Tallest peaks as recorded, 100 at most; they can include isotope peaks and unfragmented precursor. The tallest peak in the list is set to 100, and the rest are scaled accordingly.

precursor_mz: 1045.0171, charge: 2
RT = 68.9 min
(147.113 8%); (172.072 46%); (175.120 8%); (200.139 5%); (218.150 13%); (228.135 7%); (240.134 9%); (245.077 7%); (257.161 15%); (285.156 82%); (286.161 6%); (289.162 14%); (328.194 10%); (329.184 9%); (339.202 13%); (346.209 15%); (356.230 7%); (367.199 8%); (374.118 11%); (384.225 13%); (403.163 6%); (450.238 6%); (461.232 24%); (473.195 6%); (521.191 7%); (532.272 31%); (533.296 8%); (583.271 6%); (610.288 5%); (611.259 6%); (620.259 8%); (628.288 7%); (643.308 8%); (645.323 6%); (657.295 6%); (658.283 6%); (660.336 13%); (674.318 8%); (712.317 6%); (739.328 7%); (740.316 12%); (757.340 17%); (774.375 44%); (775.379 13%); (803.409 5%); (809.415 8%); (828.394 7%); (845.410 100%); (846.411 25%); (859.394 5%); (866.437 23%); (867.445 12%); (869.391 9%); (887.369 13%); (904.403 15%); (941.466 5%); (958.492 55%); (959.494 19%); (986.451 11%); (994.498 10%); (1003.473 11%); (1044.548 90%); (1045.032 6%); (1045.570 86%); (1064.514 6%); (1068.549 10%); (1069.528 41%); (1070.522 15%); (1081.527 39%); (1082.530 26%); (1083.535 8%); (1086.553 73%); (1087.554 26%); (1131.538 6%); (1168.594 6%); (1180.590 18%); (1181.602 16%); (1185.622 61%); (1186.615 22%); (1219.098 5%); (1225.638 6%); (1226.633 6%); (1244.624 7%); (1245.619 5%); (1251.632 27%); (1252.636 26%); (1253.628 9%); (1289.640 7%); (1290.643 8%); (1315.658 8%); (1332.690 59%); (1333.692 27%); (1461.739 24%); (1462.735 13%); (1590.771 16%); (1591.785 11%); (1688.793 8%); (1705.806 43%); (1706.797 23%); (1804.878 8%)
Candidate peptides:
  GNLVDEEFVQIANQADQAK - almost certain, 99%
Molecular formula: C89H141N25O33; Mass error: +3.5 ppm; Cleavages seen: 17 of 18; Protein: Gliding motility-associated C-terminal domain-containing protein (SAMN05192540_3848, A0A1H4UNN7); Position in protein: 188-206; Neutral mass: 2088.020 Da
Fragment matches:
ion	m/z
y1+	147.113
b2+	172.072
y2-H2O+	200.139
y2+	218.150
NL internal	228.135
DE internal	245.077
a3+	257.161
b3+	285.156
b3+ isotope	286.161
y3-NH3+	329.184
y3+	346.209
a4+	356.230
b4-NH3+	367.199
DEE internal	374.118
b4+	384.225
y4+	461.232
DEEF internal	521.191
y5+	532.272
b6-H2O+	610.288
b6-NH3+	611.259
b6+	628.288
y6-NH3+	643.308
y6+	660.336
b7-H2O+	739.328
b7-NH3+	740.316
b7+	757.340
y7+	774.375
y7+ isotope	775.379
y8-NH3+	828.394
y8+	845.410
y8+ isotope	846.411
b8-NH3+	887.369
b8+	904.403
y9-NH3+	941.466
y9+	958.492
y9+ isotope	959.494
b9-NH3+	986.451
b9+	1003.473
y10-H2O+	1068.549
y10-NH3+	1069.528
y10-NH3+ isotope	1070.522
y10+	1086.553
y10+ isotope	1087.554
b10+	1131.538
y11-NH3+	1168.594
y11+	1185.622
b11+	1244.624
b11+ isotope	1245.619
b12+	1315.658
y12+	1332.690
y12+ isotope	1333.692
y13+	1461.739
y13+ isotope	1462.735
y14+	1590.771
y14+ isotope	1591.785
y15-NH3+	1688.793
y15+	1705.806
y15+ isotope	1706.797
y16+	1804.878

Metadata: The biological source of the sample is Maribacter sp. MAR_2009_72. The sample: strain: MAR_2009_72 (DSM 29384); material: cells; medium: HaHa_100V with 0.3 g/L casamino acids; treatment: galactose; dose: 2 g/L; time: harvest at OD600 0.25. Proteolytic enzyme: trypsin. Fragment spectra were generated by HCD and measured on Q Exactive HF.